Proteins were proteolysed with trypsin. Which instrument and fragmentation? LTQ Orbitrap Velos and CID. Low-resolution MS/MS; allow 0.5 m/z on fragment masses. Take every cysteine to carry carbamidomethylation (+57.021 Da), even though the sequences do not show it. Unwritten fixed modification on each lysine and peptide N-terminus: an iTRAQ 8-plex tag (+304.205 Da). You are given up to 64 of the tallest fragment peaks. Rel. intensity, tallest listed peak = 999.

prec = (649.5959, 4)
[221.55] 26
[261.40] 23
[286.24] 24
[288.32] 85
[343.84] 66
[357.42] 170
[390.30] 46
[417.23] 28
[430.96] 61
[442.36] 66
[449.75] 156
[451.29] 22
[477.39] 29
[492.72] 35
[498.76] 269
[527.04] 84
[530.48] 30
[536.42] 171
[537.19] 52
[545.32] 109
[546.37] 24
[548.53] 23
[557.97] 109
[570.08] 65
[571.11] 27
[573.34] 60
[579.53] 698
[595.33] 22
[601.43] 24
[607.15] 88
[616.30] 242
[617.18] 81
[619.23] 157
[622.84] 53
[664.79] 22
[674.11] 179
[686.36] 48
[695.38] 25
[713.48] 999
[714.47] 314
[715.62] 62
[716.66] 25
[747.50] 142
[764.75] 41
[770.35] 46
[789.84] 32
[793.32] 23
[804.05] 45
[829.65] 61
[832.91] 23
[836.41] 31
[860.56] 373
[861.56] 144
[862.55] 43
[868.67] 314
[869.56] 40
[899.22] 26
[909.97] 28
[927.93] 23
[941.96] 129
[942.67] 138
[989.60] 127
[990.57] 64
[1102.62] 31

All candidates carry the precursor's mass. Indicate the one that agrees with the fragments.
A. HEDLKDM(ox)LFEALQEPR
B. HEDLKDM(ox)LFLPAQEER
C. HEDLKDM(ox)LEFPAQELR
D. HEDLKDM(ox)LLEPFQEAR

C, sequence HEDLKDM(ox)LEFPAQELR.

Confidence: confident, 99%
Ion assignments:
286.24: b2++
288.32: y2+
343.84: b3++
357.42: y6++
417.23: y3+
442.36: b1+
536.42: b8+++
545.32: y4+
546.37: y4+ isotope
579.53: b9+++
674.11: b6++ or y11-H2O++
686.36: b3+
713.48: y6+
714.47: y6+ isotope
747.50: b7++
804.05: b8++
860.56: y7+
861.56: y7+ isotope
868.67: b9++
899.22: y12++
941.96: b10++
989.60: y8+
1102.62: y9+